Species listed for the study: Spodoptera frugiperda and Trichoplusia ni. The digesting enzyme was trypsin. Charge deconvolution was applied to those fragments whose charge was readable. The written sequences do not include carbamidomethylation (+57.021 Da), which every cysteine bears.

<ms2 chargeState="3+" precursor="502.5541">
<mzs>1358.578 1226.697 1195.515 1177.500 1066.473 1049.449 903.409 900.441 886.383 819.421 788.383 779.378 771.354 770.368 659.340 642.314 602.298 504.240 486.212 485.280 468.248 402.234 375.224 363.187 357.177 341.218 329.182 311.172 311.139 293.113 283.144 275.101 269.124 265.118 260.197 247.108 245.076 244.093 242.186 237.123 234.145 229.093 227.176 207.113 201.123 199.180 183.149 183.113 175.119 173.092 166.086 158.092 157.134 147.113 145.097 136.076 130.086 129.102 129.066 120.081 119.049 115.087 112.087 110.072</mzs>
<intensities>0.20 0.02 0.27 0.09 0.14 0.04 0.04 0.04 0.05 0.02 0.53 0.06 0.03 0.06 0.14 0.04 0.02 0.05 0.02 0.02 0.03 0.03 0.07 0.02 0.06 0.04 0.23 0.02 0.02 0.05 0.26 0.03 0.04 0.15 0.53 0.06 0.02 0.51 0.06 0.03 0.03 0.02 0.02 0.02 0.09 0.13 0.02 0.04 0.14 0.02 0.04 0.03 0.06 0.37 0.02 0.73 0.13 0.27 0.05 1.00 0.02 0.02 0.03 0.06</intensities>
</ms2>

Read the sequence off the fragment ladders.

The precursor, m/z 502.5541 with charge state 3+, has neutral mass 1504.640 Da.

y series (read from the C-terminus; start 19.018, water plus a proton):
y1 175.119: +156.101 = R
y(n) 659.340: +484.221 = residues left unassigned
y(n) 788.383: +129.043 = E
y(n) 903.409: +115.026 = D
y(n) 1066.473: +163.064 = Y
y(n) 1195.515: +129.042 = E
y(n) 1358.578: +163.063 = Y
Step from the last y ion to MH+: 147.07 = F

Sequence with mass gaps: FYEYDE(484.221 Da)R.

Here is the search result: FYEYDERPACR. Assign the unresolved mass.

- RPAC(+57.02): calculated 484.222, observed 484.221
Peptide mass: 1504.641 Da (calculated).

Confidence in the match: almost certain, 99%
Identified fragments: 175.119 (y1), 659.340 (y5), 788.383 (y6), 903.409 (y7), 1066.473 (y8), 1195.515 (y9), 1358.578 (y10), 311.139 (b2), 158.092 (y1-NH3), 486.212 (y4-NH3), 642.314 (y5-NH3), 770.368 (y6-H2O), 771.354 (y6-NH3), 886.383 (y7-NH3), 1049.449 (y8-NH3), 1177.500 (y9-H2O), 283.144 (a2), 245.076 (internal-DE), 265.118 (internal-YE-CO), 275.101 (internal-YE-H2O), 293.113 (internal-YE), 112.087 (immonium R-NH3), 120.081 (immonium F), 136.076 (immonium Y)